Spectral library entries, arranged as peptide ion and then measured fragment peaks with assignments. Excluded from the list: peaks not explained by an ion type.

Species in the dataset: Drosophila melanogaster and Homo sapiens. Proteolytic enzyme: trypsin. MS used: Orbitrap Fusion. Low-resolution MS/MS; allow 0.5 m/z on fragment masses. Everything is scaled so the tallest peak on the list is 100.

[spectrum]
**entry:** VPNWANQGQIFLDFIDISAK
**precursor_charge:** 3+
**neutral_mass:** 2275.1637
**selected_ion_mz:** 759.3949
mass height assignment
120.1 100 F immonium
129.0 31 y1-H2O
147.0 14 y1
197.1 14 b2
305.1 19 y3
418.2 32 y4
533.1 18 y5
554.8 33 b10++
646.3 18 y6
682.1 15 b6
793.3 32 y7
908.3 59 y8
909.3 31 y8 13C
978.3 15 b9-NH3
983.2 14 y17++
995.3 56 b9
1021.4 42 y9
1022.4 34 y9 13C
1108.3 26 b10
1109.4 19 b10 13C
1168.4 47 y10
1169.5 14 y10 13C
ID confidence: secure

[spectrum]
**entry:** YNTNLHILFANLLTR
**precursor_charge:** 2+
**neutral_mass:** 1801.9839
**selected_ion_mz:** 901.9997
mass height assignment
120.1 10 F immonium
175.2 22 y1
261.0 9 b2-NH3
276.2 8 y2
278.1 22 b2
361.1 9 b3-H2O
379.2 7 b3
389.3 8 y3
493.2 17 b4
599.5 25 y10++
606.2 14 b5
616.3 16 y5
687.2 26 y6
688.3 11 y6 13C
715.2 20 a6
743.3 33 b6
744.2 20 b6 13C
763.6 23 y13++
811.3 7 y14-H2O++
820.5 15 y14++
828.3 7 a7
834.4 45 y7
835.3 22 y7 13C
839.4 7 b7-NH3
856.3 30 b7
857.3 16 b7 13C
893.2 33 precursor-H2O++
947.5 100 y8
948.5 61 y8 13C
952.4 8 b8-NH3
969.4 12 b8
970.4 7 b8 13C
1060.6 53 y9
1061.6 46 y9 13C
1197.6 48 y10
1198.6 42 y10 13C
ID confidence: secure

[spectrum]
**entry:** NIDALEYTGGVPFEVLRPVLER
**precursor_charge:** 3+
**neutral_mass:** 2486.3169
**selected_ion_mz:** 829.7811
mass height assignment
120.1 11 F immonium
136.0 16 Y immonium
175.1 12 y1
200.1 39 a2
228.1 27 b2
343.1 16 b3
414.0 21 b4
527.3 14 b5
656.2 11 b6
677.9 19 y11++
756.3 13 y13++
784.4 62 y14++
834.9 49 y15++
916.5 95 y16++
960.4 10 b9-NH3
981.0 100 y17++
1037.7 39 y18++
1073.2 35 y19++
1130.6 48 y20++
ID confidence: secure

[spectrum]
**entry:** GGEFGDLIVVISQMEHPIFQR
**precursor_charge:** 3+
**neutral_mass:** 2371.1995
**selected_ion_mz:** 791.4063
mass height assignment
115.0 35 b2
120.1 93 F immonium
226.0 29 b3-H2O or y3++
244.0 74 b3
563.2 30 y4 or b6
636.9 98 y10++
660.2 100 y5
676.2 71 b7
693.2 81 y11++
742.7 91 y12++
785.4 31 precursor-H2O+++
789.3 32 b8
797.3 62 y6
848.9 81 y14++
905.5 67 b17++ or y15++
926.5 54 y7
927.6 28 y7 13C
991.5 39 y17++
1057.4 41 y8
1065.2 33 y18++
1272.6 31 y10
ID confidence: secure